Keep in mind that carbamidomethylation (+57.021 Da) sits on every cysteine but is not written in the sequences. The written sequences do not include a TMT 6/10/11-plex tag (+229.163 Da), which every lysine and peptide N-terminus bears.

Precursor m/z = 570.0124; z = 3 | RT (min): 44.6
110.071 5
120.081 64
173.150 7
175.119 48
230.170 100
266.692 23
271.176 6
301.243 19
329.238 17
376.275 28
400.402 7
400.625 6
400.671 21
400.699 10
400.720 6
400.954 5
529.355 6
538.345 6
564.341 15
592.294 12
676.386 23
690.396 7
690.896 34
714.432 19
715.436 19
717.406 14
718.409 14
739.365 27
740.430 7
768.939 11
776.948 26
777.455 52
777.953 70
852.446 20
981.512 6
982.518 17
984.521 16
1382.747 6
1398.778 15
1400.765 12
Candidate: VISGQFLSDRK (95%)
Mods: only the fixed ones
Molecular formula: C71[13C]8H132N18[15N]2O21
Calculated mass: 1707.0085 Da
Explained intensity: 36%
Backbone bonds with an ion: 5 of 10
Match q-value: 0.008
From protein: 1-phosphatidylinositol 4,5-bisphosphate phosphodiesterase beta-3 (Plcb3, Q99JE6)
Protein positions: 731-741
Precursor neutral mass: 1707.015 Da
Peak labels:
110.071 5 unassigned
120.081 64 imm(F)
173.150 7 unassigned
175.119 48 unassigned
230.170 100 whole tag
266.692 23 y(2)²⁺
271.176 6 unassigned
301.243 19 a(1)
329.238 17 b(1)
376.275 28 y(1)
400.402 7 unassigned
400.625 6 unassigned
400.671 21 unassigned
400.699 10 unassigned
400.720 6 unassigned
400.954 5 unassigned
529.355 6 b(3)
538.345 6 unassigned
564.341 15 unassigned
592.294 12 unassigned
676.386 23 unassigned
690.396 7 y(10)²⁺
690.896 34 unassigned
714.432 19 b(5)
715.436 19 unassigned
717.406 14 y(4)-NH3
718.409 14 unassigned
739.365 27 unassigned
740.430 7 unassigned
768.939 11 unassigned
776.948 26 unassigned
777.455 52 unassigned
777.953 70 unassigned
852.446 20 unassigned
981.512 6 unassigned
982.518 17 unassigned
984.521 16 unassigned
1382.747 6 unassigned
1398.778 15 unassigned
1400.765 12 unassigned

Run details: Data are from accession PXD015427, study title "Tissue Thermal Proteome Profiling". Organism(s): Rattus norvegicus. Digestion was done with trypsin. How were the spectra acquired? On Q Exactive, using HCD.